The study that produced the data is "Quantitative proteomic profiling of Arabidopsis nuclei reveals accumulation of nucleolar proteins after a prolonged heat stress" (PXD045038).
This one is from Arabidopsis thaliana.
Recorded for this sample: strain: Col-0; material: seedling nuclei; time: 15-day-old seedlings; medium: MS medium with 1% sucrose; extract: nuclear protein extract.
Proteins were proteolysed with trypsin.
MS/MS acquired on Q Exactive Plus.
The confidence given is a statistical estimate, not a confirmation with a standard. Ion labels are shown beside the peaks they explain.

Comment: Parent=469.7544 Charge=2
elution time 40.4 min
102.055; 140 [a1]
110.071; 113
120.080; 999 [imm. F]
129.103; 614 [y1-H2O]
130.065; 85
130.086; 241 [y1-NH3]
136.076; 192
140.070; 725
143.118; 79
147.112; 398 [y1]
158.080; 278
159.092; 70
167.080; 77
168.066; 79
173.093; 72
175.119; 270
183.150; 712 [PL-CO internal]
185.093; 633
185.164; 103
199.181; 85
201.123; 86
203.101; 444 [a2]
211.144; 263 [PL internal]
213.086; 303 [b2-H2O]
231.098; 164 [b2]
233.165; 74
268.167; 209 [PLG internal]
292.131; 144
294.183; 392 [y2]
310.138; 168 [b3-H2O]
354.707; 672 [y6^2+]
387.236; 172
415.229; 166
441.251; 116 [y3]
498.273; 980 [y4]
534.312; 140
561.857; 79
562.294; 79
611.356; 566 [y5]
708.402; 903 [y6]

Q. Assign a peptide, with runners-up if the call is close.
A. ETPLGFFK (99%)

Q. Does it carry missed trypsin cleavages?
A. Zero missed sites.

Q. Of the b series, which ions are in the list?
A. b2.

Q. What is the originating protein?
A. Ureidoglycolate hydrolase (At2g35810, A0A654EZ82), residues 73 to 80 (not unique: other genes encoding it, 2).